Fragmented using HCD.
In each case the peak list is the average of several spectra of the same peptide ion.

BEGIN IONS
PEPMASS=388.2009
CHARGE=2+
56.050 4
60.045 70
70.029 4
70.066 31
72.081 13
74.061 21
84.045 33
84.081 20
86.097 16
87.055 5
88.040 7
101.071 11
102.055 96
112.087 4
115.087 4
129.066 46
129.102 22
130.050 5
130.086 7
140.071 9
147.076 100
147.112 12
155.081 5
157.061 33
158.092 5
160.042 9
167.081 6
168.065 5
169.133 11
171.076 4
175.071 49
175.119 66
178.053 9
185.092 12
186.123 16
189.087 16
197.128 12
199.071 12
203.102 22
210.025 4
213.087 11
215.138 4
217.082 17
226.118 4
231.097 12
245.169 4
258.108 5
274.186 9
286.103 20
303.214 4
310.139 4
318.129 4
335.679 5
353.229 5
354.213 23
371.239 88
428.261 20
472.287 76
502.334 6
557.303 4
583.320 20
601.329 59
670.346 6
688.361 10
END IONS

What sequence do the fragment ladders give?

The precursor at m/z 388.2009 with charge 2+ has a neutral mass of 774.387 Da.

y series, reading in from the C-terminus, initial value water plus a proton (19.018):
y1 175.119: +156.101 = R
y2 274.186: +99.067 = V
y3 371.239: +97.053 = P
y4 472.287: +101.048 = T
y5 601.329: +129.042 = E
y6 688.361: +87.032 = S
Delta mass, final y ion to intact peptide (MH+): 87.03 = S

Calculated mass 774.387 Da; matched peptide SSETPVR.

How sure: 0.99
Fragment matches: 60.045 [a1+]; 70.066 [imm P]; 72.081 [imm V]; 74.061 [imm T]; 84.045 [imm E-H2O]; 102.055 [imm E]; 112.087 [imm R-NH3]; 147.076 [a2+]; 157.061 [b2-H2O+]; 158.092 [y1-NH3+]; 169.133 [internal-PV-CO]; 175.071 [b2+]; 175.119 [y1+]; 189.087 [internal-SE-CO]; 197.128 [internal-PV]; 199.071 [internal-SE-H2O]; 203.102 [internal-ET-CO]; 213.087 [internal-ET-H2O]; 217.082 [internal-SE]; 231.097 [internal-ET]; 274.186 [y2+]; 286.103 [b3-H2O+]; 318.129 [internal-SET]; 335.679 [y6-H2O++]; 353.229 [y3-H2O+]; 354.213 [y3-NH3+]; 371.239 [y3+]; 472.287 [y4+]; 583.320 [y5-H2O+]; 601.329 [y5+]; 670.346 [y6-H2O+]; 688.361 [y6+]